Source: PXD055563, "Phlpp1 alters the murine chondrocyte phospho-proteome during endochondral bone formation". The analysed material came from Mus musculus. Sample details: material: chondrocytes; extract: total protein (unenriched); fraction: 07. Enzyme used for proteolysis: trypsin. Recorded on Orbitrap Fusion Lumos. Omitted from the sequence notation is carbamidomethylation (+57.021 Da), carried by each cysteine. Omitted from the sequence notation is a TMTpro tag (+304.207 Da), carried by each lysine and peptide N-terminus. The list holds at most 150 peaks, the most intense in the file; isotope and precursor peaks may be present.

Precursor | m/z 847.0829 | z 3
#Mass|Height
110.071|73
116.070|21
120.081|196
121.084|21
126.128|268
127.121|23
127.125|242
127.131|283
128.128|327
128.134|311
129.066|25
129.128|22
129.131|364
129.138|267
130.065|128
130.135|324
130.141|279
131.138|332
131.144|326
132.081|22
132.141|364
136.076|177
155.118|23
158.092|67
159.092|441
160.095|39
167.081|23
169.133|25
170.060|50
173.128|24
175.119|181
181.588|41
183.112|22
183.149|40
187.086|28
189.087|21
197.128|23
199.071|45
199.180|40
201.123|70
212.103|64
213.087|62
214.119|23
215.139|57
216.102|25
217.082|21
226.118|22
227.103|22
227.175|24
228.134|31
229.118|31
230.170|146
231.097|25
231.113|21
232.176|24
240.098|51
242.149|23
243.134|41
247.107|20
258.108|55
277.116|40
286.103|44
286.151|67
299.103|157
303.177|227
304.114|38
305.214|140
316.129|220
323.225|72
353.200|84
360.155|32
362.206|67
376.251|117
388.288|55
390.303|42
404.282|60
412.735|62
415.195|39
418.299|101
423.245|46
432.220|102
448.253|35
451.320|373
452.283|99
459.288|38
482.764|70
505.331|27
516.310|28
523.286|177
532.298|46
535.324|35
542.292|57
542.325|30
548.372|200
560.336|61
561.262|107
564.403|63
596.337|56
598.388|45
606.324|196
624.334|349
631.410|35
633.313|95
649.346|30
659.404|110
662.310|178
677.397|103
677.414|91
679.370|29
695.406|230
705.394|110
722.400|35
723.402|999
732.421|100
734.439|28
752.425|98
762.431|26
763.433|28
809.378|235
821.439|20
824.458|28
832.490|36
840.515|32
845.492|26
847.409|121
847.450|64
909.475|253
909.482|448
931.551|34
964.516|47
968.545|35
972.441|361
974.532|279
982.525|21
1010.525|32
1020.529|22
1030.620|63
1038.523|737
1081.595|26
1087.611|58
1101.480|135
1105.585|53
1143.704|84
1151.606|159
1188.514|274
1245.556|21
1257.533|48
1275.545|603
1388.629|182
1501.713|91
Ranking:
1. AM(+15.99)TVWELISSEYFTEEQR (firm)
Chemical formula: C107[13C]7H172N24[15N]2O37S; Calculated monoisotopic mass: 2538.2273 Da; Bonds covered: 17 of 17; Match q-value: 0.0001; Species: Mus musculus; Neutral mass: 2538.227 Da
What each peak is: 723.402 b4 | 1038.523 b6 | 1275.545 y10 | 909.482 b5 | 159.092 immonium W | 129.131 reporter ion | 132.141 reporter ion | 972.441 y7 | 624.334 b3 | 131.138 reporter ion | 128.128 reporter ion | 131.144 reporter ion | 130.135 reporter ion | 128.134 reporter ion | 127.131 reporter ion | 974.532 b6-CH4SO | 130.141 reporter ion | 1188.514 y9 | 126.128 reporter ion | 129.138 reporter ion | 127.125 reporter ion | 809.378 y6 | 695.406 a4 | 303.177 y2 | 316.129 internal WE | 120.081 immonium F | 606.324 b3-H2O | 1388.629 y11 | 175.119 y1 | 662.310 y5 | 136.076 immonium Y | 523.286 b2 | 1151.606 b7 | 305.214 cleaved tag | 1101.480 y8 | 376.251 b1 | 659.404 b4-CH4SO | 705.394 b4-H2O | 561.262 y4 | 432.220 y3 | 1501.713 y12 | 201.123 internal TV | 158.092 y1-NH3 | 286.151 y2-NH3 | 213.087 internal TE-H2O | 560.336 b3-CH4SO | 1087.611 b7-CH4SO | 215.139 internal EL-CO | 596.337 a3 | 258.108 internal EQ | 240.098 internal EQ-H2O | 1257.533 y10-H2O | 199.071 internal SE-H2O | 286.103 internal SSE-H2O | 243.134 internal EL | 199.180 internal LI-CO | 415.195 y3-NH3 | 160.095 immonium W isotope | 459.288 b2-CH4SO | 304.114 internal SSE | 1010.525 a6 | 231.097 internal TE | 227.175 internal LI | 173.128 internal TV-CO | 127.121 reporter ion | 129.128 reporter ion | 183.112 internal TV-H2O | 217.082 internal SE | 189.087 internal SE-CO | 121.084 immonium F isotope